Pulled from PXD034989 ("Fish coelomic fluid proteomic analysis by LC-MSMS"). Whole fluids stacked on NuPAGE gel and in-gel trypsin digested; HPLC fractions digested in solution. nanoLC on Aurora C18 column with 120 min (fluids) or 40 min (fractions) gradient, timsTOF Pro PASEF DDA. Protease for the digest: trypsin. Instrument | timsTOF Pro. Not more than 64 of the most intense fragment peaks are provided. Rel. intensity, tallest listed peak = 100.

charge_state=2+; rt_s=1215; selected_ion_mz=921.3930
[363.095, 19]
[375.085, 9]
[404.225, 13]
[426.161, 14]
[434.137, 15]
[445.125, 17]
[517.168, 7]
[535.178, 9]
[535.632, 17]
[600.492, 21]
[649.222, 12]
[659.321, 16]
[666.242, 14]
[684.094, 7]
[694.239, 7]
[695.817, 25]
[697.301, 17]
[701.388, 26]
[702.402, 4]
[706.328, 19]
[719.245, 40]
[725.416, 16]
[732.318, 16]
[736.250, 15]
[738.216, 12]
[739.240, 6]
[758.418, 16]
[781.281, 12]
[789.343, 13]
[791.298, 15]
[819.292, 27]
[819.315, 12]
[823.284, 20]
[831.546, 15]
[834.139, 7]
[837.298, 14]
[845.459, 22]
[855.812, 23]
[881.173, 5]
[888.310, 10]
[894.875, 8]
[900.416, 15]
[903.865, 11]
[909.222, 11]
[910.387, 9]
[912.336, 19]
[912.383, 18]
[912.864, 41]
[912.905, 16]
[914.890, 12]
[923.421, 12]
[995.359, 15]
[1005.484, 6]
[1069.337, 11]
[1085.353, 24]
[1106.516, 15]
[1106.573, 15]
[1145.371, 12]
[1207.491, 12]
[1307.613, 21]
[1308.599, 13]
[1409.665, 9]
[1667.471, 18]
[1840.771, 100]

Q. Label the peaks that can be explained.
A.
m/z 404.225: y3 +QTR
m/z 701.388: y6 +PSI
m/z 758.418: y7 +G
m/z 845.459: y8 +S
m/z 1005.484: y9 +C(cam)
m/z 1106.516: y10 +T
m/z 1307.613: y12 +SN
m/z 363.095: b3 +SC(cam)D
m/z 434.137: b4 +A
m/z 535.178: b5 +T
m/z 736.250: b7 +SN
m/z 837.298: b8 +T
m/z 695.817: y13-H2O++
m/z 789.343: y15-NH3++
m/z 517.168: b5-H2O
m/z 819.292: b8-H2O
m/z 912.383: prec-H2O++
m/z 912.864: prec-NH3++

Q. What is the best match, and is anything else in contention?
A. SC(cam)DATSNTC(cam)SGPSIQTR [near certain]

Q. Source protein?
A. Thrombospondin-2 (A0A8C7TLM4, Oncorhynchus mykiss), residues 432 to 448; the same sequence is also encoded elsewhere (other genes: 9).

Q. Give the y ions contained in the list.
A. y3, y6, y7, y8, y9, y10 and y12.